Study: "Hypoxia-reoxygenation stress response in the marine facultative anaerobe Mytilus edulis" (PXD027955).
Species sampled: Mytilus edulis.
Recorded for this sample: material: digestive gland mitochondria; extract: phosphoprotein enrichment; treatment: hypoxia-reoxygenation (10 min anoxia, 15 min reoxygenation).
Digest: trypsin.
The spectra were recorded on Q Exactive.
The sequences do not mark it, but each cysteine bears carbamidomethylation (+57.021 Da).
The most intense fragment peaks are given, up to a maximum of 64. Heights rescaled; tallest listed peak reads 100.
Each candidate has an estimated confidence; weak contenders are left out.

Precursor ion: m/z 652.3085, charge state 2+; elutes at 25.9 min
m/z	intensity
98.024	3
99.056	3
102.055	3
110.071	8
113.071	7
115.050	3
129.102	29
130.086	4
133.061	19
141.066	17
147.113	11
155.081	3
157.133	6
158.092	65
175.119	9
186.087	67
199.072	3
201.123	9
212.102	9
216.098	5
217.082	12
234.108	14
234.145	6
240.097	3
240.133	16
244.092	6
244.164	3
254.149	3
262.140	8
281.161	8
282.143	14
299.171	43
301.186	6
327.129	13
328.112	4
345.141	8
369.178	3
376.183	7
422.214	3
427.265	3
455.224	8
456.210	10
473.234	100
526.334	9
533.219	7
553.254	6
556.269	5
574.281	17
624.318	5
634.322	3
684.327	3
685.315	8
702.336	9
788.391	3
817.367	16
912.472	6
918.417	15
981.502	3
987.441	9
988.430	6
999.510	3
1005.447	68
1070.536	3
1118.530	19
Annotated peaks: 473.234 y(4); 1005.447 y(9); 186.087 b(2); 158.092 a(2); 299.171 b(3); 129.102 y(1)-18; 1118.530 y(10); 574.281 y(5); 817.367 y(7); 918.417 y(8); 282.143 b(3)-17; 327.129 internal-PND; 217.082 internal-TD; 147.113 y(1); 456.210 y(4)-17; 212.102 internal-PN; 201.123 internal-IS; 987.441 y(9)-18; 702.336 y(6); 262.140 y(2); 685.315 y(6)-17; 455.224 y(4)-18; 345.141 internal-TDQ; 281.161 b(3)-18; 376.183 y(3); 244.092 internal-DQ; 216.098 internal-DQ-28; 556.269 y(5)-18; 130.086 y(1)-17; 199.072 internal-TD-18; 684.327 y(6)-18; 369.178 b(4)-17
Interpretation: NAISTDQTPNDK
Chance of being right: 99%
Chemical formula: C52H86N16O23 | Mass error: -2.1 ppm | Share of listed intensity explained: 76% | Bond coverage: 10 of 11 | Protein: Ras-related protein Rab-14 (MEDL_35115, A0A8S3SYA7) | Position in protein: 213-224 | Protein's organism: Mytilus edulis | Measured neutral mass: 1302.602 Da
Likely also present: KGQLVEQESATN/2 at m/z 652.32, with 133.061 y(1); 234.108 y(2); 427.265 b(4); 526.334 b(5); 912.472 b(8); 999.510 b(9)